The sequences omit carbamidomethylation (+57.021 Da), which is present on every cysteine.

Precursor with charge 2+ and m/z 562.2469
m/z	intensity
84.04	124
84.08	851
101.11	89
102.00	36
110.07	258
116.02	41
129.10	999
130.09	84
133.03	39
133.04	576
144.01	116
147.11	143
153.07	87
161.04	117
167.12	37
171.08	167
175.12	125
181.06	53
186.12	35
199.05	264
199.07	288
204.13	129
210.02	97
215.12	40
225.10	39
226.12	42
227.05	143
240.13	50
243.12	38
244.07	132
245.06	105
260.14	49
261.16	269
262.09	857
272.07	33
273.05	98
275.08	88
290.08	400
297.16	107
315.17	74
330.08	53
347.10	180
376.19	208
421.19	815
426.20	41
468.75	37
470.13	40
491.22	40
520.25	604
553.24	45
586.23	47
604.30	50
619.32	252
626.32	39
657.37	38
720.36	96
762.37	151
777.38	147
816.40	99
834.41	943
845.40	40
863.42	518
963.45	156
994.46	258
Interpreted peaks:
84.04 → imm E-H2O
84.08 → imm K-NH3
101.11 → imm K
129.10 → y1-H2O+
130.09 → y1-NH3+
133.04 → a1+
147.11 → y1+
186.12 → y2-H2O+
204.13 → y2+
261.16 → y3+
262.09 → a2+
272.07 → b2-H2O+
275.08 → internal-CGG
290.08 → b2+
315.17 → internal-GGTV
347.10 → b3+
421.19 → y4+
520.25 → y5+
553.24 → parent-H2O++
586.23 → b6-H2O+
619.32 → y6+
777.38 → y8+
816.40 → y9-H2O+
834.41 → y9+
963.45 → y10+
Possible peptides:
#1 CEGGTVVCGGK 99%
Mods: only the fixed ones | Theoretical neutral mass: 1122.4798 Da | Measured neutral mass: 1122.479 Da

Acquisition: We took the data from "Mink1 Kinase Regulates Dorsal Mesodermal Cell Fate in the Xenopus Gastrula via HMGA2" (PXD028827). Sample source (organism): Xenopus tropicalis. The mass spectrometer was LTQ Orbitrap Elite.